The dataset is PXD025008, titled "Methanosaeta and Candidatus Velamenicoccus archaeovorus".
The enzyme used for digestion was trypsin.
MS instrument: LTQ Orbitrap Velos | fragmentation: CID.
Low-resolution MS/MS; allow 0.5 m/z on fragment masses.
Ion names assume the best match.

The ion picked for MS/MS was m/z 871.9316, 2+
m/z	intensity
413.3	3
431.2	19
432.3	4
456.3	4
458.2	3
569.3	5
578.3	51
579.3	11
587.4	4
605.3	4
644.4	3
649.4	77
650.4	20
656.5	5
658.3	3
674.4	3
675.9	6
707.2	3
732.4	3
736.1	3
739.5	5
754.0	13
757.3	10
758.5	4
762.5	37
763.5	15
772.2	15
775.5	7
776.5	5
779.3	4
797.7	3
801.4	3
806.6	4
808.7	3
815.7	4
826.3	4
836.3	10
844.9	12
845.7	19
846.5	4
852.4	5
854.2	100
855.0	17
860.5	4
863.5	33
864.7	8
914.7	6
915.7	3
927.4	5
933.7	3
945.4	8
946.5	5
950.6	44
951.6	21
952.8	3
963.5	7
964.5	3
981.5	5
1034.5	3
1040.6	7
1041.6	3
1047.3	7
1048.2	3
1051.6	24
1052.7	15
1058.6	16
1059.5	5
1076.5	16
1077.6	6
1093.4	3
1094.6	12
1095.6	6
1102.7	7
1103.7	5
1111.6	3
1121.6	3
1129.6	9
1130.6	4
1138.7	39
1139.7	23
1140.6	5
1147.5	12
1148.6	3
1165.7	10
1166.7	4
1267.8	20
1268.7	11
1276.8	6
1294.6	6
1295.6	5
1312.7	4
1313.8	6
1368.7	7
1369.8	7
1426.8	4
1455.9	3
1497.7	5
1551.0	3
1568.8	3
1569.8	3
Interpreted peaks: 431.2 is y4 | 578.3 is y5 | 649.4 is y6 | 762.5 is y7 | 863.5 is y8 | 950.6 is y9 | 1051.6 is y10 | 1138.7 is y11 | 1267.8 is y12 | 1368.7 is y13 | 772.2 is y15++ | 605.3 is b6 | 981.5 is b10 | 1094.6 is b11 | 1165.7 is b12 | 1312.7 is b13 | 1426.8 is b14 | 1497.7 is b15 | 1568.8 is b16 | 413.3 is y4-H2O | 1121.6 is y11-NH3 | 458.2 is b5-H2O | 587.4 is b6-H2O | 674.4 is b7-H2O | 775.5 is b8-H2O | 963.5 is b10-H2O | 1076.5 is b11-H2O | 1147.5 is b12-H2O | 1294.6 is b13-H2O | 579.3 is y5 13C | 650.4 is y6 13C | 763.5 is y7 13C | 776.5 is b8-H2O 13C | 864.7 is y8 13C | 951.6 is y9 13C | 964.5 is b10-H2O 13C | 1052.7 is y10 13C | 1077.6 is b11-H2O 13C | 1095.6 is b11 13C | 1139.7 is y11 13C | 1148.6 is b12-H2O 13C | 1166.7 is b12 13C | 1268.7 is y12 13C | 1295.6 is b13-H2O 13C | 1369.8 is y13 13C
Top hit: ISSSTESTSTLAFNAAR [high]
Chemical formula: C72H119N21O29
Calculated monoisotopic mass: 1741.8483 Da
Error: +0.2 ppm
Bond coverage: 14 of 16
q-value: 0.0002
Measured neutral mass: 1741.849 Da